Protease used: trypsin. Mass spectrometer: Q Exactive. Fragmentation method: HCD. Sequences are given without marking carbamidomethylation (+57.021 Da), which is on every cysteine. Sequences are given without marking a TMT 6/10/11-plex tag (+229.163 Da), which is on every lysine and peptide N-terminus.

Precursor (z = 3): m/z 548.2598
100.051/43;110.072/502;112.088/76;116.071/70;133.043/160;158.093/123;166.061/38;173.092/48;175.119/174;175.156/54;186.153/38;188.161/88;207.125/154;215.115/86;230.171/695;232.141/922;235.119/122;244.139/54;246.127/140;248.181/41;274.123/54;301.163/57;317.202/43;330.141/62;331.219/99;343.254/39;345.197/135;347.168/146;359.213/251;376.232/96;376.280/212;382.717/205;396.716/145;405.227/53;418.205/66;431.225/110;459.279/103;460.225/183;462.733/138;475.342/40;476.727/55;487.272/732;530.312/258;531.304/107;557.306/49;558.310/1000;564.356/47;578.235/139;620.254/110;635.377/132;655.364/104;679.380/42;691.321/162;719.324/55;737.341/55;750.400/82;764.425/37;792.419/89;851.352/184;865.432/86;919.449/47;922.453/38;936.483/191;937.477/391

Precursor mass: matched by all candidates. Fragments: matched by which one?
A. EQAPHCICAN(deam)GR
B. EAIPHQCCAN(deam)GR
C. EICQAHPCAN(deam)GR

A

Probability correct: 99%
Fragment assignments:
- immonium H, 110.072
- immonium R-NH3, 112.088
- immonium C(cam), 133.043
- y1-NH3, 158.093
- y1, 175.119
- internal PH-CO, 207.125
- y2-NH3, 215.115
- cleaved tag, 230.171
- y2, 232.141
- internal PH, 235.119
- internal CI-CO, 246.127
- internal CI, 274.123
- y3-NH3, 330.141
- a1, 331.219
- y3, 347.168
- b1, 359.213
- b5 2+, 396.716
- y4, 418.205
- a2, 459.279
- b6 2+, 476.727
- b2, 487.272
- a3, 530.312
- b3, 558.310
- y5, 578.235
- b4, 655.364
- y6, 691.321
- a5, 764.425
- b5, 792.419
- y7, 851.352